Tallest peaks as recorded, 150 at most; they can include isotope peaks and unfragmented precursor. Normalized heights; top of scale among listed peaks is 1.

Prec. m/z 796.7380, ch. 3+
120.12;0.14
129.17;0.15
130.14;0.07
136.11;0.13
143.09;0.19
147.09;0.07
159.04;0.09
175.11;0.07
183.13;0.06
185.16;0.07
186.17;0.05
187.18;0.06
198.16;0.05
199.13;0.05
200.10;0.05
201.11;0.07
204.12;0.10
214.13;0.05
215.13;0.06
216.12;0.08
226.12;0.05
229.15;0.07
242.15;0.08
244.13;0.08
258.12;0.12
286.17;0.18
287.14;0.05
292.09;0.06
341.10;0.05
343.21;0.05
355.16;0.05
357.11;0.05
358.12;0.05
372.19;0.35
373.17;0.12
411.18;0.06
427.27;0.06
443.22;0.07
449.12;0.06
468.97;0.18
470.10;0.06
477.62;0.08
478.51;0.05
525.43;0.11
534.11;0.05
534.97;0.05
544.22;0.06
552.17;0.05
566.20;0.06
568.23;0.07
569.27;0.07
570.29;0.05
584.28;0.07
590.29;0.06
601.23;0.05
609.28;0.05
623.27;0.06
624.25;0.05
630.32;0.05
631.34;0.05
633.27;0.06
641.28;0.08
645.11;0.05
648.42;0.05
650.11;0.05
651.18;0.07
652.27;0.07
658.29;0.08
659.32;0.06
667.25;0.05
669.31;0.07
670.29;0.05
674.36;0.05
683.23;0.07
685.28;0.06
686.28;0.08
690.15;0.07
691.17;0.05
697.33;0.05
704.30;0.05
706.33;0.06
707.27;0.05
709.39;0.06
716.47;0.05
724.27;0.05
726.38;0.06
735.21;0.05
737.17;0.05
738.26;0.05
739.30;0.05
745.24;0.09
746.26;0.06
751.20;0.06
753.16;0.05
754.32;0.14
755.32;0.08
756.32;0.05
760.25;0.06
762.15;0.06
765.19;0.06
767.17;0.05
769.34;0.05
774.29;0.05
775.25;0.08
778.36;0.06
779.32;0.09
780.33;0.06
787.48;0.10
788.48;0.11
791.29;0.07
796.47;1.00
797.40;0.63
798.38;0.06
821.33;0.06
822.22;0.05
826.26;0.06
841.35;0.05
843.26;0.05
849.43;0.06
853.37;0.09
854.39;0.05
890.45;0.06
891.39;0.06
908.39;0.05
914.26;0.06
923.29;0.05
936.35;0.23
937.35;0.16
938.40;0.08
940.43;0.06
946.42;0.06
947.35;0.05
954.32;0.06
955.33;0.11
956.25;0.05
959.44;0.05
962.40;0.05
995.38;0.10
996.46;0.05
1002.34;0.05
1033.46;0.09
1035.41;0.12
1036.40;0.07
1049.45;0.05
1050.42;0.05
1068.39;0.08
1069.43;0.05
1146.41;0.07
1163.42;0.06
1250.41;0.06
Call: (+57.02)-IDPNSGLVTLASQVDYNTAPAGK
Match confidence: tentative, 60%
Next best: ID(+57.02)PNSGLVTLASQVDYNTAPAGK (doubtful, 15%)
Localization is not certain.
Precursor neutral mass: 2387.192 Da
Identified fragments for the leading candidate: 372.19: y4, 936.35: y9, 143.09: a1, 468.97: y9(2+), 286.17: b2, 937.35: y9 isotope, 754.32: b7, 136.11: imm(Y), 258.12: a2, 1035.41: y10, 373.17: y4 isotope, 204.12: y2, 853.37: b8, 658.29: y7, 755.32: b7 isotope, 641.28: b6, 443.22: y5, 1036.40: y10 isotope, 147.09: y1, 584.28: b5, 946.42: y19(2+), 623.27: b6-H2O, 821.33: y8, 566.20: b5-H2O, 544.22: y6, 854.39: b8 isotope

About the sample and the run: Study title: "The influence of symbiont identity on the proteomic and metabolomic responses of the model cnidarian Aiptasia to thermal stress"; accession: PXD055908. The sample derives from Exaiptasia diaphana. Experimental condition: material: host tissue fraction (symbionts removed). The proteins underwent trypsin digestion. Fragment spectra were generated by HCD and measured on Orbitrap Fusion Lumos. The fragment scans are low resolution (about ±0.5 m/z).